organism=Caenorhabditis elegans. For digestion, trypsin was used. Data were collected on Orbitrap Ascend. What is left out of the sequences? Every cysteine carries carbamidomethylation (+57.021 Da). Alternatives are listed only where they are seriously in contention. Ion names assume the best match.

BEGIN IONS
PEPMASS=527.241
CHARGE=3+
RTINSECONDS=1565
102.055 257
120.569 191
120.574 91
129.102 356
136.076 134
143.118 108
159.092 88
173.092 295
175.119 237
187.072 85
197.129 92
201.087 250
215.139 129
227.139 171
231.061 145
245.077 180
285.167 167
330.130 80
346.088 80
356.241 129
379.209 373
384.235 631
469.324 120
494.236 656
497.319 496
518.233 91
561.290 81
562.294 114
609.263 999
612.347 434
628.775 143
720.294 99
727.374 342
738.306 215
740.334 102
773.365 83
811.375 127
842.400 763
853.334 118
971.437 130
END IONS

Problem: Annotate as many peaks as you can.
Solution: 175.12 y1; 379.21 y3; 494.24 y4; 609.26 y5; 738.31 y6; 853.33 y7; 285.17 b2; 384.24 b3; 497.32 b4; 612.35 b5; 727.37 b6; 842.40 b7; 971.44 b8; 720.29 y6-H2O; 356.24 a3; 469.32 a4; 231.06 internal DD; 245.08 internal DE; 346.09 internal DDD; 102.06 E immonium

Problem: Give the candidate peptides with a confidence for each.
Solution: RQVLDDDEDDGFR
Confidence in the match: strong
Not ruled out: none

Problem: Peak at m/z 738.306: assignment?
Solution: Assignment for m/z 738.306: y6, i.e. the last 6 residues (EDDGFR), charge 1+.

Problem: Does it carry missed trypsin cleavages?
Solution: 1 in total, after R1.